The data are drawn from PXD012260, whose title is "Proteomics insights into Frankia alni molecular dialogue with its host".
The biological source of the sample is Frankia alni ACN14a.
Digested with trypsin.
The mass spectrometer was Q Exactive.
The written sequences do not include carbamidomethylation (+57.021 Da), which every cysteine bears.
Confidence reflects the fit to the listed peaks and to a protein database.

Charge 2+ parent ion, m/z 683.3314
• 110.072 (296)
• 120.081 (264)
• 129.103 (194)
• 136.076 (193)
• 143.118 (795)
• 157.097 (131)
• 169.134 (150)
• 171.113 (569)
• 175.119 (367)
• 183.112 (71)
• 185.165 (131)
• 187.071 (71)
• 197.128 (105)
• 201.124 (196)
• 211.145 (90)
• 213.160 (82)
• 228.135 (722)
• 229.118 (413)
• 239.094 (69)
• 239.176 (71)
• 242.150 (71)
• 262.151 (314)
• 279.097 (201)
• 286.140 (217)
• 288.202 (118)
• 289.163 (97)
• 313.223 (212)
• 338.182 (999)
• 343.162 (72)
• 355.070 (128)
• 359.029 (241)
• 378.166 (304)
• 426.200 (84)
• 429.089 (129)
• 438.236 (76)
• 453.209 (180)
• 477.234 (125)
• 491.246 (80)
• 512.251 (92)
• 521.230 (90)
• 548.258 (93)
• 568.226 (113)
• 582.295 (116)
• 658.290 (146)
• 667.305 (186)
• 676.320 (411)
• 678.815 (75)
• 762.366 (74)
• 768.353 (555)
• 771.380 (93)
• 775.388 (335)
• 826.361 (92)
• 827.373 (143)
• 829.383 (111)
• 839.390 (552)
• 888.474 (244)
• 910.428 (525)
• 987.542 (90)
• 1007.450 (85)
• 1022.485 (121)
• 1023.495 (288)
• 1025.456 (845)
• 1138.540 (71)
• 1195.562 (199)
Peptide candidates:
1. GLGLDAATVDDYR [90%]
Modified residues: none | Monoisotopic mass: 1364.6572 Da | Precursor mass error: -6.6 ppm | Backbone bonds with an ion: 10 of 12 | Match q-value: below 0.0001 | Observed mass: 1364.648 Da | Residues the ladder does not order: G1-L2, V9-D10
Identified fragments:
mz,ion
136.076,immonium Y
143.118,a2
171.113,b2
175.119,y1
183.112,internal-TV-H2O
187.071,internal-DA
201.124,internal-TV
228.135,b3
229.118,internal-LD
279.097,internal-DY
286.140,internal-GLD
338.182,y2
438.236,b5-H2O
453.209,y3
667.305,y5
768.353,y6
839.390,y7
910.428,y8
1007.450,y9-H2O
1025.456,y9
1138.540,y10
1195.562,y11